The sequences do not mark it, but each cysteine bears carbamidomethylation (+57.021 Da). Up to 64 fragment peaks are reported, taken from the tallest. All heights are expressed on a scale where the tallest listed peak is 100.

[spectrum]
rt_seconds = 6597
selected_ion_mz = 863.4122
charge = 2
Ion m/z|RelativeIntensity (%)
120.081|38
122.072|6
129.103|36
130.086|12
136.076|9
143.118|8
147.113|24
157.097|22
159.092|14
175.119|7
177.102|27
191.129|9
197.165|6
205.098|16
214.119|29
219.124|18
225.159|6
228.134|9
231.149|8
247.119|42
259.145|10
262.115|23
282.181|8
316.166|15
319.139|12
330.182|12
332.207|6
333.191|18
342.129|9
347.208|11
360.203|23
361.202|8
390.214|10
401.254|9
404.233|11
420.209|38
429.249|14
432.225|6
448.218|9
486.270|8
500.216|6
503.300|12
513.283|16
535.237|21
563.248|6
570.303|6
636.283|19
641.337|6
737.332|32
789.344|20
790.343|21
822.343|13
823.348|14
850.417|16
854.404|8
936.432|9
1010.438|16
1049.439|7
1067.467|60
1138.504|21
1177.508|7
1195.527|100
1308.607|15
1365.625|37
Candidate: GVGFGLGAGCLTTDSGEK (99%)
Mods: only the fixed ones | Mass error: +3.4 ppm | Bonds covered: 14 of 17 | From protein: Cysteine-rich protein 1 (mlp-1, H2KZV8) | Position in protein: 71-88 | Protein's organism: Caenorhabditis elegans | Measured neutral mass: 1724.810 Da | Order taken from the database: G1-V2, S15-E17
Interpreted peaks: y12 1195.527; y10 1067.467; F immonium 120.081; y4 420.209; y14 1365.625; a2 129.103; y7 737.332; b3 214.119; int GF-28 177.102; y1 147.113; b2 157.097; y5 535.237; y11 1138.504; y6 636.283; y9 1010.438; b6-18 513.283; int GF 205.098; y8 850.417; y13 1308.607; y1-17 130.086; int GLG 228.134; p-18^2+ 854.404; y12-18 1177.508; b7-18 570.303; b8-18 641.337

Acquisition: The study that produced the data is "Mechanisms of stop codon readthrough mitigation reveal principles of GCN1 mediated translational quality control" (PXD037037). Organisms in this study: Caenorhabditis elegans and Homo sapiens. Protein digestion was performed with trypsin. Acquisition: HCD on Q Exactive HF.